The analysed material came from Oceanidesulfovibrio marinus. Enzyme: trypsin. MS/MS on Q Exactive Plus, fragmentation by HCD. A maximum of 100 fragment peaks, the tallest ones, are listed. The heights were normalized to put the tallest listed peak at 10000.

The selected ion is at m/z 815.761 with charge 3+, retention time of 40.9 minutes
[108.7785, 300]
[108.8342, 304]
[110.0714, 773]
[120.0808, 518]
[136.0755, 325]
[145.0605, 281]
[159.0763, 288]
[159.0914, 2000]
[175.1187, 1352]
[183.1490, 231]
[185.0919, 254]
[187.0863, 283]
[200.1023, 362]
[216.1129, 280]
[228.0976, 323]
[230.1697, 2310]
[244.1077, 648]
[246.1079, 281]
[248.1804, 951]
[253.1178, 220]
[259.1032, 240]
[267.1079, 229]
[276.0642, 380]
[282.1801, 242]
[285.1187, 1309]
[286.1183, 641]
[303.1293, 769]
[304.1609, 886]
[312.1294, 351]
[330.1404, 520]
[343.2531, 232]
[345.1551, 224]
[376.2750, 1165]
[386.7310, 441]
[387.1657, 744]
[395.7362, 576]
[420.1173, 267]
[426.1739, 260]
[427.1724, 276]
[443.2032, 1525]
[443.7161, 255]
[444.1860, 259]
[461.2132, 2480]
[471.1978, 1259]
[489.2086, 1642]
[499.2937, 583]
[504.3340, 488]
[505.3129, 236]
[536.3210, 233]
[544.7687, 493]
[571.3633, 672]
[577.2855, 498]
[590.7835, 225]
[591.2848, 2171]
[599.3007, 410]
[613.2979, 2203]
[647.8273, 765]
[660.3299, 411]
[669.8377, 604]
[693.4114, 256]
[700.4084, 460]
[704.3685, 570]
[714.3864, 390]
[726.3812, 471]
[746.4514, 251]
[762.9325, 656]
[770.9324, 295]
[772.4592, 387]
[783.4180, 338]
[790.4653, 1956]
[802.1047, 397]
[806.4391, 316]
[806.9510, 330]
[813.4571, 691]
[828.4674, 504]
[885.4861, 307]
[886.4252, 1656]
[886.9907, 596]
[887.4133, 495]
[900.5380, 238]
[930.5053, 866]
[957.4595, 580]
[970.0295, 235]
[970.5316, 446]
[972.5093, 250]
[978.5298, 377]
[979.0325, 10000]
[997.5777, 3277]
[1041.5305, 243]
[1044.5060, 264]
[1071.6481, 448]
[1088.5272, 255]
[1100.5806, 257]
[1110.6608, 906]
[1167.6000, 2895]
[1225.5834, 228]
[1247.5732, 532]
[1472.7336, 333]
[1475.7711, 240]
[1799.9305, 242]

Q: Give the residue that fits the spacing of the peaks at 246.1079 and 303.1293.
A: Taking the difference yields 57.0214, in agreement with glycine (G), residue mass 57.0215.

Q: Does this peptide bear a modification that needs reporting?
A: Yes, as follows: a TMT 6/10/11-plex tag on K10.

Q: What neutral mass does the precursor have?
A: It comes to 2444.261 Da, via (m/z − 1.00728) × 3.

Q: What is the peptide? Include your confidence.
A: SGTGWPSFTK(tmt)PLAPENIEER (confidence 0.99)

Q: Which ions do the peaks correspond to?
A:
ion	m/z
y15++	979.0325
y10	1167.6000
a5	461.2132
intact tag	230.1697
W immonium	159.0914
int(PSFTK(tmt))	790.4653
y7	886.4252
b5	489.2086
y1	175.1187
b4-H2O	285.1187
b5-H2O	471.1978
y2	304.1609
y14++	930.5053
b4	303.1293
y12++	813.4571
y11++	762.9325
int(GW)	244.1077
y13++	886.9907
y8	957.4595
F immonium	120.0808
y15-H2O++ isotope	970.5316
y5	660.3299
b3-H2O	228.0976
int(GT)	159.0763
b3	246.1079
b2	145.0605
int(GW-CO)	216.1129
y17++	1100.5806
int(SFTK(tmt))	693.4114
y7++	443.7161
int(PS)	185.0919
int(PLA)	282.1801
y15-H2O++	970.0295
int(TGW)	345.1551